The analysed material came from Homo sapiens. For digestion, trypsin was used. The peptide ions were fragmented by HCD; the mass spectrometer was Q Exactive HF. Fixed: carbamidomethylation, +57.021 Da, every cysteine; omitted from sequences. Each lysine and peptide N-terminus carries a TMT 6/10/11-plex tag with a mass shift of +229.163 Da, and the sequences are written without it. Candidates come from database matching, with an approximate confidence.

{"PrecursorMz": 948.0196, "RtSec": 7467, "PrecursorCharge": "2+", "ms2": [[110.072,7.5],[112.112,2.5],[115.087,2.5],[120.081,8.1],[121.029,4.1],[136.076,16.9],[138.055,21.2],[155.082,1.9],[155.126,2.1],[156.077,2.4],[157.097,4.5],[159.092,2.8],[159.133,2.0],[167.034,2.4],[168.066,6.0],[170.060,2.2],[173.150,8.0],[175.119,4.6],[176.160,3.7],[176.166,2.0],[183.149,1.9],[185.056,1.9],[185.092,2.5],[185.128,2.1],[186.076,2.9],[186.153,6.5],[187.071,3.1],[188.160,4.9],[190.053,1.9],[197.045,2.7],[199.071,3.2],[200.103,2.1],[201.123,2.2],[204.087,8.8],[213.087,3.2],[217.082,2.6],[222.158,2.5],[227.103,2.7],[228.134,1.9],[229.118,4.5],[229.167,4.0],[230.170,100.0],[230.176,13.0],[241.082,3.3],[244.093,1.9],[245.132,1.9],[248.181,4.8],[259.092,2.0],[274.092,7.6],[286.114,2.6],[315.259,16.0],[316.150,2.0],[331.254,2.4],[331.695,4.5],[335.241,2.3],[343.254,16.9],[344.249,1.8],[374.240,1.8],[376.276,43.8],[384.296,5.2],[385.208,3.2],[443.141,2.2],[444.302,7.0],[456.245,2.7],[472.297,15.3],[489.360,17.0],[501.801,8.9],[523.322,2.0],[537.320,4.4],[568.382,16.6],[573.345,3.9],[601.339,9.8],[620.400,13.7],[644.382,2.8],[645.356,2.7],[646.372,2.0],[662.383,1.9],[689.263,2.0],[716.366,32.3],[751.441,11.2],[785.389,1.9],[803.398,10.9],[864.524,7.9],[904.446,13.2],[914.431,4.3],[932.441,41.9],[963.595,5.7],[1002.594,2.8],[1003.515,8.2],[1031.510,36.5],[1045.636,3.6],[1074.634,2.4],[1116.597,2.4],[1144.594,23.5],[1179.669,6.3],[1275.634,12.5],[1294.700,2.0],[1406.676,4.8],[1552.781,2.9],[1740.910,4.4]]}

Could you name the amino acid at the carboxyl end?
That is lysine (K).

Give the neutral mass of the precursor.
In daltons, 1894.025, from (m/z − 1.00728) × 2.

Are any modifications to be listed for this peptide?
No modification to report.

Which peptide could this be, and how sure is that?
1. IEEDSEVLMMIK, probability 99%

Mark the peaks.
199.071 internal SE-18
201.123 internal EV-28
217.082 internal SE
229.118 internal EV
230.170 whole tag
241.082 internal EE-18
245.132 internal LM
259.092 internal EE
315.259 a1
316.150 internal SEV
343.254 b1
376.276 y1
444.302 a2
472.297 b2
489.360 y2
573.345 a3
601.339 b3
620.400 y3
716.366 b4
751.441 y4
785.389 b5-18
803.398 b5
864.524 y5
904.446 a6
914.431 b6-18
932.441 b6
963.595 y6
1003.515 a7
1031.510 b7
1074.634 y7-18
1116.597 a8
1144.594 b8
1179.669 y8
1275.634 b9
1294.700 y9
1406.676 b10
1552.781 y11

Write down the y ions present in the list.
y1, y2, y3, y4, y5, y6, y8, y9 and y11.

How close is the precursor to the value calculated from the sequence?
Expected m/z 948.0171; deviation +2.6 ppm.

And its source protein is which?
Protein CutA (CUTA, O60888), residues 113 to 124.